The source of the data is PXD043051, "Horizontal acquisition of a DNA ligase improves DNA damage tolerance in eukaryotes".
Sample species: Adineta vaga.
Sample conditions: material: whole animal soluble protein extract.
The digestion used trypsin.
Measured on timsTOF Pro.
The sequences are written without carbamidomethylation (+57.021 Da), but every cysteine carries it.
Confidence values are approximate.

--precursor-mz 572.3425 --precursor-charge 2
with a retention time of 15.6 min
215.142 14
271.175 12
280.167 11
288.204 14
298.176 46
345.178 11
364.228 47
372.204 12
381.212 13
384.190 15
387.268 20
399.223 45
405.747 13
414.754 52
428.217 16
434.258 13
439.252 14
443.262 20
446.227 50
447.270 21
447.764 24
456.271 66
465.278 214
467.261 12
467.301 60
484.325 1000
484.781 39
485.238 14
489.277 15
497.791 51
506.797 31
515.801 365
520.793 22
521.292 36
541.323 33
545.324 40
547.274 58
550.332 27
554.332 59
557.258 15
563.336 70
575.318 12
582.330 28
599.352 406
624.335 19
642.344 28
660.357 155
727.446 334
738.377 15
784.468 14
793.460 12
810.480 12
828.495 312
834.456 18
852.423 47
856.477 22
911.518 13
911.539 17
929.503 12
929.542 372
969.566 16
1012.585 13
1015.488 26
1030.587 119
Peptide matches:
- ITTTKDPVIR (confidence 50%)
- ITTTKDPVLR (confidence 50%)
The I/L forms fit the peaks equally well.
Peak identities (first sequence):
215.142 14 [b2]
271.175 12 [y2-17]
280.167 11 [none]
288.204 14 [y2]
298.176 46 [b3-18]
345.178 11 [int. TKD]
364.228 47 [y6^2]
372.204 12 [none]
381.212 13 [none]
384.190 15 [none]
387.268 20 [y3]
399.223 45 [b4-18]
405.747 13 [y7-18^2]
414.754 52 [y7^2]
428.217 16 [none]
434.258 13 [none]
439.252 14 [none]
443.262 20 [none]
446.227 50 [int. TTKD]
447.270 21 [none]
447.764 24 [none]
456.271 66 [y8-18^2]
465.278 214 [y8^2]
467.261 12 [none]
467.301 60 [y4-17]
484.325 1000 [y4]
484.781 39 [none]
485.238 14 [none]
489.277 15 [none]
497.791 51 [none]
506.797 31 [y9-18^2]
515.801 365 [y9^2]
520.793 22 [none]
521.292 36 [none]
541.323 33 [none]
545.324 40 [b5]
547.274 58 [none]
550.332 27 [none]
554.332 59 [none]
557.258 15 [none]
563.336 70 [p-18^2]
575.318 12 [none]
582.330 28 [y5-17]
599.352 406 [y5]
624.335 19 [none]
642.344 28 [b6-18]
660.357 155 [b6]
727.446 334 [y6]
738.377 15 [none]
784.468 14 [none]
793.460 12 [none]
810.480 12 [y7-18]
828.495 312 [y7]
834.456 18 [none]
852.423 47 [none]
856.477 22 [b8]
911.518 13 [none]
911.539 17 [y8-18]
929.503 12 [none]
929.542 372 [y8]
969.566 16 [b9]
1012.585 13 [y9-18]
1015.488 26 [none]
1030.587 119 [y9]